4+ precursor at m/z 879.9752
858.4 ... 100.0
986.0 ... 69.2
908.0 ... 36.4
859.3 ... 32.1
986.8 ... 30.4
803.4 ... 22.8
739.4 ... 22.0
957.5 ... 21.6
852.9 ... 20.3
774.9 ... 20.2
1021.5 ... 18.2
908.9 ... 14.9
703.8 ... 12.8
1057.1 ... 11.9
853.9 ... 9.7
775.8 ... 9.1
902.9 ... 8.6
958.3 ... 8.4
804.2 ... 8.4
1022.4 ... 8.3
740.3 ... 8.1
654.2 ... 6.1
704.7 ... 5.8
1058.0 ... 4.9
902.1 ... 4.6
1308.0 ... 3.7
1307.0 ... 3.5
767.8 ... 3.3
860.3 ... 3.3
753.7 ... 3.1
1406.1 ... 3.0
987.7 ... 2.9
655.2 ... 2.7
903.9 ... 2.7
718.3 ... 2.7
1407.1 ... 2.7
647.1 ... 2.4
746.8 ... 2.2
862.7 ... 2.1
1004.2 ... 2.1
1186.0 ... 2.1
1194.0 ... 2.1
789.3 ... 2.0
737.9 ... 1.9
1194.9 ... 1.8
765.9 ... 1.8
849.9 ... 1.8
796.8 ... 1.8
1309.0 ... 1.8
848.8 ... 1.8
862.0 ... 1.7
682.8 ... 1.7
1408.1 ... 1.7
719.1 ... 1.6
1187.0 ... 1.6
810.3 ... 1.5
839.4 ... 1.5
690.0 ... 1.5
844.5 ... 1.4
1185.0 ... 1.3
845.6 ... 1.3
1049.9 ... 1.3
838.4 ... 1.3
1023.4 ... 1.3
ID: AILLADMAHISGLVAAGVVPSPFDVADVVTTTTHK
Conf.: strong, 90%
Elemental formula: C158H258N40O48S; Mass error: +0.5 ppm; Cleavages seen: 6 of 34; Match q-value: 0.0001
Ions assigned: y16(2+) 858.4 | y19(2+) 986.0 | y17(2+) 908.0 | b17(2+) 803.4 | b15(2+) 739.4 | y18(2+) 957.5 | b18(2+) 852.9 | b16(2+) 774.9 | y20(2+) or a10 1021.5 | b14(2+) 703.8 | b19(2+) 902.1

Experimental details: Derived from Selaginella moellendorffii. Sample conditions: run type: fraction series; material: green tissue; extract: native protein extract, size exclusion chromatography; fraction: SEC fraction 20. Proteins were digested with trypsin. The instrument used was Orbitrap Fusion Lumos. Fragment m/z values are accurate only to about 0.5.